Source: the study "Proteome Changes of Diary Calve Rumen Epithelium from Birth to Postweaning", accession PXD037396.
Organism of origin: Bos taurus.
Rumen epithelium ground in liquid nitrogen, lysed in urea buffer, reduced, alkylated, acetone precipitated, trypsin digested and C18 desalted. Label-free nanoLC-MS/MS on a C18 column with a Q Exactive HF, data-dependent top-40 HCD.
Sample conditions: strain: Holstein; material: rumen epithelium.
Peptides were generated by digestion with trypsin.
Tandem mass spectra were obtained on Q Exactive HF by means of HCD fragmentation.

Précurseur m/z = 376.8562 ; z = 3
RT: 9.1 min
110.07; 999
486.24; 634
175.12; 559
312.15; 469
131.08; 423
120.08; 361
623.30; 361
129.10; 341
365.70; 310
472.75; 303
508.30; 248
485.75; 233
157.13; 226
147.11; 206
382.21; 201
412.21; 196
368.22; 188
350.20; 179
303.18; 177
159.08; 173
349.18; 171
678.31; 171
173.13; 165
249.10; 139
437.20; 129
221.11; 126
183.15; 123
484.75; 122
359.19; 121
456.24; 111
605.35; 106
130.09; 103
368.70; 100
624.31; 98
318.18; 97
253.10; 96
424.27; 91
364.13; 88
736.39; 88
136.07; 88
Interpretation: SAFSIHHSSR
Est. probability: 99%
Other contenders: nothing close
Modified residues: none
Theoretical neutral mass: 1127.5472 Da
Matched intensity: 51%
Cleavages seen: 7 of 9
Observed mass: 1127.547 Da
Order taken from the database: S1-A2
Identified fragments: 175.12 (y1), 349.18 (y3), 486.24 (y4), 623.30 (y5), 312.15 (y5++), 736.39 (y6), 412.21 (y7++), 485.75 (y8++), 159.08 (b2), 131.08 (a2), 110.07 (immonium H), 120.08 (immonium F)